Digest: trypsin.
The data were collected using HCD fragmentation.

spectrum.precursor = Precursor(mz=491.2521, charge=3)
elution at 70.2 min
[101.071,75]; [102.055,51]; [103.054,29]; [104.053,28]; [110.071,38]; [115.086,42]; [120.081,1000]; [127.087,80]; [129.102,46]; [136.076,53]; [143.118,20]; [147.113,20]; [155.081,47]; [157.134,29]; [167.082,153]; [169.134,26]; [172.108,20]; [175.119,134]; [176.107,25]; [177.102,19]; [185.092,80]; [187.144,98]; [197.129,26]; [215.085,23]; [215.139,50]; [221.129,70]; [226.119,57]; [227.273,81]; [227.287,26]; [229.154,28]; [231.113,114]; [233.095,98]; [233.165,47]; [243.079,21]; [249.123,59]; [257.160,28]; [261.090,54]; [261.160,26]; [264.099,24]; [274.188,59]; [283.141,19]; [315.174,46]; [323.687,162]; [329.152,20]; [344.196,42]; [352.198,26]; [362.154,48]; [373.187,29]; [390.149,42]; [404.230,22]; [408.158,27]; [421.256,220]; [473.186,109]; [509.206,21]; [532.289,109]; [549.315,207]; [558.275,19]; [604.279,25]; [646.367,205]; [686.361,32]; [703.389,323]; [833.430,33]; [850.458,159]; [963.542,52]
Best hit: EMFTLFGPQFVR (confidence 0.99)
Modified residues: none | Theoretical neutral mass: 1470.7330 Da | Observed mass: 1470.734 Da | Order not fixed by the main ion series: E1-M2
Matched peaks:
[101.071,75] = imm Q; [102.055,51] = a1; [103.054,29] = ?; [104.053,28] = imm M; [110.071,38] = ?; [115.086,42] = ?; [120.081,1000] = imm F; [127.087,80] = int(GP-CO); [129.102,46] = ?; [136.076,53] = ?; [143.118,20] = ?; [147.113,20] = ?; [155.081,47] = int(GP); [157.134,29] = ?; [167.082,153] = ?; [169.134,26] = ?; [172.108,20] = ?; [175.119,134] = y1; [176.107,25] = ?; [177.102,19] = ?; [185.092,80] = ?; [187.144,98] = int(TL-CO); [197.129,26] = int(TL-H2O); [215.085,23] = ?; [215.139,50] = int(TL); [221.129,70] = int(FT-CO); [226.119,57] = int(PQ); [227.273,81] = ?; [227.287,26] = ?; [229.154,28] = ?; [231.113,114] = int(FT-H2O); [233.095,98] = a2; [233.165,47] = int(LF-CO); [243.079,21] = b2-H2O; [249.123,59] = int(FT); [257.160,28] = y2-NH3; [261.090,54] = b2; [261.160,26] = int(LF); [264.099,24] = ?; [274.188,59] = y2; [283.141,19] = int(GPQ); [315.174,46] = y5-NH3++; [323.687,162] = y5++; [329.152,20] = ?; [344.196,42] = ?; [352.198,26] = y6++; [362.154,48] = ?; [373.187,29] = int(PQF); [390.149,42] = b3-H2O; [404.230,22] = y3-NH3; [408.158,27] = b3; [421.256,220] = y3; [473.186,109] = ?; [509.206,21] = b4; [532.289,109] = y4-NH3; [549.315,207] = y4; [558.275,19] = ?; [604.279,25] = b5-H2O; [646.367,205] = y5; [686.361,32] = y6-NH3; [703.389,323] = y6; [833.430,33] = y7-NH3; [850.458,159] = y7; [963.542,52] = y8